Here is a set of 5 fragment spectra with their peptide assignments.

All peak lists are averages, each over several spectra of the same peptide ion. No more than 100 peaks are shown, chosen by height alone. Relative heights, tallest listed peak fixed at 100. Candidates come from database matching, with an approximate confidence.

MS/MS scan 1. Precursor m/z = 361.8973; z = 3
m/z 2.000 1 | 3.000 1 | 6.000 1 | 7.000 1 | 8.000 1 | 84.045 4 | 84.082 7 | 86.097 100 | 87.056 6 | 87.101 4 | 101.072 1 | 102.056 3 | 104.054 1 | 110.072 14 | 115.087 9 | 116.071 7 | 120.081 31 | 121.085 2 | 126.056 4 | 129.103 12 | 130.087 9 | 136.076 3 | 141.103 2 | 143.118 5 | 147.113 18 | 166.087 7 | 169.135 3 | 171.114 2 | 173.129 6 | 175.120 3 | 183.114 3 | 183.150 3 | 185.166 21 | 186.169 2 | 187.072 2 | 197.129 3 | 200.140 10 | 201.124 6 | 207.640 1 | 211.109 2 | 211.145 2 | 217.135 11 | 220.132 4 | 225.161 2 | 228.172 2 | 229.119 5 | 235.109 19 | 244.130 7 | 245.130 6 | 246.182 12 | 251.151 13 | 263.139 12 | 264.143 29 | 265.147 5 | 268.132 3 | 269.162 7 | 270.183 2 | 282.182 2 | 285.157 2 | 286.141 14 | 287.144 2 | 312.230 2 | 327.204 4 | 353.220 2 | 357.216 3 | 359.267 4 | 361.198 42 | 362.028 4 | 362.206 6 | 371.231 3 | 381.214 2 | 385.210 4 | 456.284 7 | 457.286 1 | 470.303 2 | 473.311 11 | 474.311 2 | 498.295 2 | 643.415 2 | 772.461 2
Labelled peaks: y(1) +K 147.113, y(2) +V 246.182, y(3) +L 359.267, y(4) +N 473.311, y(6) +GI 643.415, y(7) +E 772.461, b(3) +VIV 312.230, b(5) +EG 498.295, y(1)-18 129.103, y(1)-17 130.087, y(2)-18 228.172, y(4)-17 456.284, a(2) 185.166, a(5) 470.303, VEG-18 internal 268.132, GIN internal 285.157, VEG internal 286.141, NLV internal 327.204, imm E-18 84.045, imm K-17 84.082, imm L/I 86.097, imm N 87.056, imm E 102.056, imm L/I iso1 87.101, a(2) iso1 186.169, VEG internal iso1 287.144, y(4)-17 iso1 457.286, y(4) iso1 474.311
Match: VIVEGINLVK, 99%
Modified residues: none
Chemical formula: C50H90N12O14
Explained intensity: 45%

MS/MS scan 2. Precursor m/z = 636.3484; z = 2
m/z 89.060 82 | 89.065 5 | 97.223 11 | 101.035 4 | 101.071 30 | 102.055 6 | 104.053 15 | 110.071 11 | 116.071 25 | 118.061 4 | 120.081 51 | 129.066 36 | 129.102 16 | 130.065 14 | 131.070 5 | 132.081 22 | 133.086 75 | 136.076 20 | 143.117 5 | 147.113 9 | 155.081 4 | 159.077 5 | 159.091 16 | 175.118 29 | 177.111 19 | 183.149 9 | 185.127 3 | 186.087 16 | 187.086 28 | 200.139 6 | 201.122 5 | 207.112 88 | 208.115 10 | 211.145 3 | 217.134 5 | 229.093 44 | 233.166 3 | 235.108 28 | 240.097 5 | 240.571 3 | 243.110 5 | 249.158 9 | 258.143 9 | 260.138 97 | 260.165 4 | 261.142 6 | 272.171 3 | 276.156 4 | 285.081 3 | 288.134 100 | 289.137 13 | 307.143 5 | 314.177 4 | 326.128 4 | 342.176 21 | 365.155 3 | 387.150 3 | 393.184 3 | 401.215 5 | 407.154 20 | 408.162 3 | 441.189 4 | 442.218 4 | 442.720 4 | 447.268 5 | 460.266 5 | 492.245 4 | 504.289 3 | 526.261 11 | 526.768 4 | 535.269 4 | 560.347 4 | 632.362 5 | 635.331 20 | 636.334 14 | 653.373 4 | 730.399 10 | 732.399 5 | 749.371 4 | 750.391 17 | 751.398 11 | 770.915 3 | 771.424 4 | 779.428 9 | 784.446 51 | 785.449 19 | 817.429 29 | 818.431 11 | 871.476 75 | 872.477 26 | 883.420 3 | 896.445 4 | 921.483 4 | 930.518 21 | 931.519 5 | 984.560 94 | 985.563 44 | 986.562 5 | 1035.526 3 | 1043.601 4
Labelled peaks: y(1) +R 175.118, y(3) +WV 460.266, y(6) +PNI 784.446, y(7) +S 871.476, y(8) +L 984.560, b(2) +TW 288.134, b(3) +L 401.215, a(2) 260.138, imm W 159.091, a(2) iso1 261.142, b(2) iso1 289.137, y(6) iso1 785.449, y(7) iso1 872.477, y(8) iso1 985.563, y(8) iso2 986.562
Match: TWLSPNIWVR, 99%
Modified residues: none
Chemical formula: C61H90N16O14
Explained intensity: 35%

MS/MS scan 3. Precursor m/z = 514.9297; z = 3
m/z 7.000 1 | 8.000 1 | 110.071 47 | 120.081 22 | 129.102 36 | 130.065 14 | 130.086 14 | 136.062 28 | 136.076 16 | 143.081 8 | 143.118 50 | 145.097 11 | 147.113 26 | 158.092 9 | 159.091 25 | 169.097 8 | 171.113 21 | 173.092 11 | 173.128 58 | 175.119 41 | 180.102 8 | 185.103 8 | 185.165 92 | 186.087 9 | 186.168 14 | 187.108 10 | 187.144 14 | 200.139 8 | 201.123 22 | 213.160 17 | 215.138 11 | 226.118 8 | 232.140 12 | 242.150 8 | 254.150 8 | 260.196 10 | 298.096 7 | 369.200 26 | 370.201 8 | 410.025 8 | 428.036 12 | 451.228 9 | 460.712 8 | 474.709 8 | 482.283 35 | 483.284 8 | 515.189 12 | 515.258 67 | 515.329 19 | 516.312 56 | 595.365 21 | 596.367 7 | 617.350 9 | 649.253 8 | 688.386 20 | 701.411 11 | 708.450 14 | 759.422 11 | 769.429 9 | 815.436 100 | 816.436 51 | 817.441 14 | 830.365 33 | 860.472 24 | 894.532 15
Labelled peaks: y(1) +R 175.119, y(2) +G 232.140, y(3) +H 369.200, y(3)(2+) 185.103, y(4) +L 482.283, y(5) +I 595.365, y(6) +L 708.450, y(7) +W 894.532, b(5) 649.253, b(7)(2+) +WL 474.709, y(1)-17 158.092, a(2) 187.108, imm H 110.071, imm W 159.091, y(3) iso1 370.201, y(4) iso1 483.284, y(5) iso1 596.367
Match: VDC[Carbamidomethyl]HHWLILHGR, 99%
Modified residues: carbamidomethylation on C3
Chemical formula: C69H103N23O16S
Explained intensity: 23%

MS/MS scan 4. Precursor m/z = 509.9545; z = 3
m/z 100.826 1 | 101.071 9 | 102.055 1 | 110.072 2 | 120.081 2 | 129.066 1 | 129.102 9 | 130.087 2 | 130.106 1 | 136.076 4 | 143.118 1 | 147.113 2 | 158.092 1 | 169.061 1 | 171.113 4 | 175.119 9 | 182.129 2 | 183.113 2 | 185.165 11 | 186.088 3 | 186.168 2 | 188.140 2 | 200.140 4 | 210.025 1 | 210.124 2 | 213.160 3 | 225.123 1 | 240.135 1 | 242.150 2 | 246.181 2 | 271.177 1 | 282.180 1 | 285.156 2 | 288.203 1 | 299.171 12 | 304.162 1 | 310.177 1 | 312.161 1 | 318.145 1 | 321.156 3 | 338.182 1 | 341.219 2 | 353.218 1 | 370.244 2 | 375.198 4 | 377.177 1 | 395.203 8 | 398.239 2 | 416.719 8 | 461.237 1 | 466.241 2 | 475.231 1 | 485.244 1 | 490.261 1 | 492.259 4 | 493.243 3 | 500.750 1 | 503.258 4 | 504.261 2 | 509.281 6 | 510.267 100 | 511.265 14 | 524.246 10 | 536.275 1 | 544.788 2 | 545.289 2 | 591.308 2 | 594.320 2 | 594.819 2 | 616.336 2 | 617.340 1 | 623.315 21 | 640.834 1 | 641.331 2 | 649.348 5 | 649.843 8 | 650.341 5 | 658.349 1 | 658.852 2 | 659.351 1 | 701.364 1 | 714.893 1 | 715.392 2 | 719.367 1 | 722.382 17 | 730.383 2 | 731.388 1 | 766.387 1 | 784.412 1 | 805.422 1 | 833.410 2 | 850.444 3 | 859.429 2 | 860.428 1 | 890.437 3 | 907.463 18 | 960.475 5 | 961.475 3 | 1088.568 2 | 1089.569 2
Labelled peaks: y(1) +R 175.119, y(2) +E 304.162, y(3) +A 375.198, y(4) +Q 503.258, y(5) +L 616.336, y(6) +N 730.383, y(7) +E 859.429, y(8) +T 960.475, y(9) +K 1088.568, y(9)(2+) 544.788, y(10)(2+) +V 594.320, y(11)(2+) +Q 658.349, y(12)(2+) +L 714.893, b(2) +VL 213.160, b(3) +Q 341.219, y(1)-17 158.092, y(4)-18 485.244, y(9)-17(2+) 536.275, y(11)-18(2+) 649.348, y(11)-17(2+) 649.843, a(2) 185.165, imm Q 101.071, imm E 102.055, a(2) iso1 186.168, y(4) iso1 504.261, y(9)(2+) iso1 545.289, y(10)(2+) iso1 594.819, y(5) iso1 617.340, y(11)-17(2+) iso1 650.341, y(11)(2+) iso1 658.852, y(11)(2+) iso2 659.351, y(12)(2+) iso1 715.392, y(6) iso1 731.388, y(7) iso1 860.428, y(8) iso1 961.475, y(9) iso1 1089.569
Match: VLQVKTENLQAER, 99%
Modified residues: none
Chemical formula: C65H114N20O22
Explained intensity: 25%

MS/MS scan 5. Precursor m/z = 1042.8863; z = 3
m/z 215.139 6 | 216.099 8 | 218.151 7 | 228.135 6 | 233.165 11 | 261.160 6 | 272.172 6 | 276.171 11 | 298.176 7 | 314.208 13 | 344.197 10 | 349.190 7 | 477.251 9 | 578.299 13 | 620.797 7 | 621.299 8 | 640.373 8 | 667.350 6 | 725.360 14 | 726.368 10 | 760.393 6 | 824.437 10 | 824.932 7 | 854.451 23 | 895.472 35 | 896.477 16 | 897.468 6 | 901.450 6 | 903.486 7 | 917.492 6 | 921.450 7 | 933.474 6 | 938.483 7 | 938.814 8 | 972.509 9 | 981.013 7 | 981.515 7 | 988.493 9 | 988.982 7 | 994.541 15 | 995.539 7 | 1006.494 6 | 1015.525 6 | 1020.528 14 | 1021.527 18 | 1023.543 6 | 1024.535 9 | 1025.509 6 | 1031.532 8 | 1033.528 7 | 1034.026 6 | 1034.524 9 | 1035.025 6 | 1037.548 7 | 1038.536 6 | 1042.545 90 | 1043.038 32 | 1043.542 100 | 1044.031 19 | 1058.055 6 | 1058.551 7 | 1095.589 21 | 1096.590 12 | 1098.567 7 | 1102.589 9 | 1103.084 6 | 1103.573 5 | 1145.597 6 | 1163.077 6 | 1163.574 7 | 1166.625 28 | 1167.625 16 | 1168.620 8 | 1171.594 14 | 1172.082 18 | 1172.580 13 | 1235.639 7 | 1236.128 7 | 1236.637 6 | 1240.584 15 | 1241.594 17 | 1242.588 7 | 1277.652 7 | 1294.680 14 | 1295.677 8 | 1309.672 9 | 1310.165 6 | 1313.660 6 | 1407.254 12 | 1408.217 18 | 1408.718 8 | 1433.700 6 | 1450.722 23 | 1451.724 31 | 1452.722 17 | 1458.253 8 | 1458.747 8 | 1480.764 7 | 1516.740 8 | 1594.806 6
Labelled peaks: y(2) +AK 218.151, y(3) +M 349.190, y(5) +GA 477.251, y(6) +T 578.299, y(7) +F 725.360, y(9) +GL 895.472, y(10) +V 994.541, y(11) +T 1095.589, y(12) +A 1166.625, y(13) +Q 1294.680, y(14) +W 1480.764, y(15) +N 1594.806, y(22)(2+) 1171.594, y(23)(2+) +K 1235.639, y(26)(3+) +PVF 938.483, b(3) +VIT 314.208, b(17)(2+) 981.013, y(13)-17 1277.652, y(22)-17(2+) 1163.077, b(17)-17(2+) 972.509, b(19)-18(2+) 1058.055, TPV internal 298.176, PVF internal 344.197, y(7) iso1 726.368, y(9) iso1 896.477, y(9) iso2 897.468, y(26)(3+) iso1 938.814, b(17)(2+) iso1 981.515, y(10) iso1 995.539, b(19)-18(2+) iso1 1058.551, y(11) iso1 1096.590, y(22)-17(2+) iso1 1163.574, y(12) iso1 1167.625, y(12) iso2 1168.620, y(22)(2+) iso1 1172.082, y(22)(2+) iso2 1172.580, y(23)(2+) iso1 1236.128, y(23)(2+) iso2 1236.637, y(13) iso1 1295.677
Match: VITPVFKPIGVHEDNWQATVGLFTGAMAK, 99%
Modified residues: none
Chemical formula: C145H224N36O39S
Explained intensity: 36%

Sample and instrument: Organism(s): Escherichia coli. MS/MS fragmentation: HCD.